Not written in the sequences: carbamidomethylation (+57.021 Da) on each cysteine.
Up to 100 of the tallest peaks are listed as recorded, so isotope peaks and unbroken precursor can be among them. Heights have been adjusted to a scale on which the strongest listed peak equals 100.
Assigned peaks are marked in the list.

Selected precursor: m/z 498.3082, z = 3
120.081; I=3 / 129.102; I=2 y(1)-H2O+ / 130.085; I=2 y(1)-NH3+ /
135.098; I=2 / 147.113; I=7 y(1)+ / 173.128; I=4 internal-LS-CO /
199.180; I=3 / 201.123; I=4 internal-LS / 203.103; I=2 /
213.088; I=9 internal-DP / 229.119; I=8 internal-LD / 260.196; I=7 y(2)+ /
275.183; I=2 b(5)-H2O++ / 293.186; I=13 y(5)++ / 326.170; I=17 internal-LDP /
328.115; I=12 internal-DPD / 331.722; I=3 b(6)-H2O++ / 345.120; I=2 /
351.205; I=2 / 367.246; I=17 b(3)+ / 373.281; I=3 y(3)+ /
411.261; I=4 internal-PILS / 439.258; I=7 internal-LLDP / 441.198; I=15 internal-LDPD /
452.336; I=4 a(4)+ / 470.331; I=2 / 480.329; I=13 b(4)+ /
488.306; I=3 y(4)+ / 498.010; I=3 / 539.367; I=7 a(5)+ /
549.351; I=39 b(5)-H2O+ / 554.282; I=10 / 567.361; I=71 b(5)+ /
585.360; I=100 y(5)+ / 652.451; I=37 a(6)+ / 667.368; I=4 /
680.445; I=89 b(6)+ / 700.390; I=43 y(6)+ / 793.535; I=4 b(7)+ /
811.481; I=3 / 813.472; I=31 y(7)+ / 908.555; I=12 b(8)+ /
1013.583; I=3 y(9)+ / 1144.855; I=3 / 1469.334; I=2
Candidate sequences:
1) RPILSLLDPDLIK (very strong, 99%)
Calculated monoisotopic mass: 1491.9025 Da; Precursor mass error: +0.2 ppm; Bonds covered: 10 of 12; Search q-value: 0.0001; Organism: Trichoplusia ni

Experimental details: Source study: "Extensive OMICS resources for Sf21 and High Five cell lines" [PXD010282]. The study's record names Spodoptera frugiperda and Trichoplusia ni. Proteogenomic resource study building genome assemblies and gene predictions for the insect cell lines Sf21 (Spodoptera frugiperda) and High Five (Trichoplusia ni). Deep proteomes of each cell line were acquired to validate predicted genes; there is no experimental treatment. The sample: strain: High Five; material: cells; extract: tryptic peptides, high pH reversed-phase prefractionated; method: MaxQuant Andromeda peak list, HCD FTMS. The peptides come from proteins digested with trypsin. Fragment m/z values are singly charged equivalents where a charge could be assigned, and as recorded otherwise.